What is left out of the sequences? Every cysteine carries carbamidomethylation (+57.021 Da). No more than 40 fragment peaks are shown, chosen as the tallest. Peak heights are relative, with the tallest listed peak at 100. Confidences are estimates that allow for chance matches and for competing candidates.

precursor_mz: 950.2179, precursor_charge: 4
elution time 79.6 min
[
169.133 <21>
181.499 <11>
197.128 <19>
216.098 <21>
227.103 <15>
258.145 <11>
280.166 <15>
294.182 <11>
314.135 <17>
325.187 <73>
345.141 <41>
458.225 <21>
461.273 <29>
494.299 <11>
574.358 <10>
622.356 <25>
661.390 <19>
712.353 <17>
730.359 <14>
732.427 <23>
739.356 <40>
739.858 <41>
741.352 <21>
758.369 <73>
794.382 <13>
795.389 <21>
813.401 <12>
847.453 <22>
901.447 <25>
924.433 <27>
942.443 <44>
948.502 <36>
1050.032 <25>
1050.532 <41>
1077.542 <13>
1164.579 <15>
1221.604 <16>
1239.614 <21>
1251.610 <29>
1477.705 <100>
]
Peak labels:
m/z 461.273: y4
m/z 574.358: y5 +L
m/z 661.390: y6 +S
m/z 732.427: y7 +A
m/z 847.453: y8 +D
m/z 948.502: y9 +T
m/z 1077.542: y10 +E
m/z 1164.579: y11 +S
m/z 1251.610: y12 +S
m/z 1477.705: y14 +PE
m/z 739.356: y14++
m/z 901.447: y17++ +PVQ
m/z 1050.032: y20++ +PSL
m/z 216.098: b2 +SQ
m/z 345.141: b3 +E
m/z 458.225: b4 +I
m/z 758.369: b7 +TQA
m/z 1239.614: b12
m/z 258.145: y2-NH3
m/z 794.382: y15-H2O++
m/z 1221.604: b12-H2O
m/z 169.133: internal PV-CO
m/z 197.128: internal PV
m/z 227.103: internal EP
m/z 294.182: internal PPV
m/z 314.135: internal EPS
m/z 325.187: internal PVQ
m/z 494.299: internal PSLPV
m/z 622.356: internal PSLPVQ
m/z 739.858: y14++ M+1
m/z 1050.532: y20++ M+1
Proposed sequence: SQEITQAPPVSTTETEPSLPVQPESSETDASLSVQK
Chance of being right: 90%
PTMs: none
Elemental formula: C160H261N41O65
Calculated mass: 3796.8378 Da
Intensity explained: 83%
Cleavages seen: 17 of 35
Source protein: Uncharacterized protein (KIW84_056192, A0A9D4WYN2)
Position in protein: 177-212
Species: Pisum sativum

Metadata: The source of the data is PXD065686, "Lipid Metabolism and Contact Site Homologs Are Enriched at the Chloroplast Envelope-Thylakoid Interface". Species of origin: Lathyrus oleraceus. Experimental condition: material: chloroplast membrane fraction; extract: sucrose gradient membrane fraction, in-gel tryptic digest. The proteins underwent trypsin digestion. Recorded on Orbitrap Eclipse.